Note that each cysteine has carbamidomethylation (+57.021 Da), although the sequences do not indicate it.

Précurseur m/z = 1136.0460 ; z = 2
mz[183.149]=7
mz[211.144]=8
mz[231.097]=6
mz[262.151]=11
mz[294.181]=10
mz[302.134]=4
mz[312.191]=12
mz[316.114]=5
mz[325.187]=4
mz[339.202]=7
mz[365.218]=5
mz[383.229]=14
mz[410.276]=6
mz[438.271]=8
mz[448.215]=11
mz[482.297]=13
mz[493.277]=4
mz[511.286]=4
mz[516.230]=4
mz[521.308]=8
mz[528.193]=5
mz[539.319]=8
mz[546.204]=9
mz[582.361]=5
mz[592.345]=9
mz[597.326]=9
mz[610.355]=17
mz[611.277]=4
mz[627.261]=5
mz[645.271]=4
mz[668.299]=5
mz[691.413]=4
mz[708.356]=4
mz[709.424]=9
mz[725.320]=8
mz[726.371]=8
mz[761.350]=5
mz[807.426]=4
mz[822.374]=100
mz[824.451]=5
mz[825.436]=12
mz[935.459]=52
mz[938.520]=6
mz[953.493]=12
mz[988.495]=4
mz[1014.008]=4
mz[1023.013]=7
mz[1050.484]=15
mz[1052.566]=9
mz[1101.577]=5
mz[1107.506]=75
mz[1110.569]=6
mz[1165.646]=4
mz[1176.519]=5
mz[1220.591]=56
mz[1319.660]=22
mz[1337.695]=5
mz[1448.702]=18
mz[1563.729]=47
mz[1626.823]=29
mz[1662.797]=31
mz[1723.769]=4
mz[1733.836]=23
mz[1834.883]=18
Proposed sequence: TEAEDVPEDAIIEDLENLQK [highly likely]
Chemical formula: C96H155N23O40
Precursor mass error: -1.2 ppm
Explained intensity: 8%
Bonds covered: 6 of 19
Protein match: Ribonuclease E (rne, P72656)
Residues: 161-180
Taxon: Synechocystis sp.
Measured neutral mass: 2270.077 Da
Residues whose order the peaks leave open: T1-E2, E4-D5, P7-I11, E13-K20
Ions assigned: {"y14": 1626.82, "b5": 546.20, "b2": 231.10, "y9": 1101.58, "b5-H2O": 528.19, "b6-H2O": 627.26, "y8": 988.50, "b6": 645.27, "b3": 302.13}

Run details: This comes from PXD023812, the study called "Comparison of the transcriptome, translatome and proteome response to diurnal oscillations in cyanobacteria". The biological material was derived from Synechocystis sp. PCC 6803 substr. GT-I. Recorded for this sample: strain: PCC 6803 substrain GT-I; material: cells; medium: BG-11; setting: turbidostat photobioreactor, artificial day-night light regime, 7% CO2. Enzyme: trypsin. Run on Q Exactive HF, fragmented with HCD.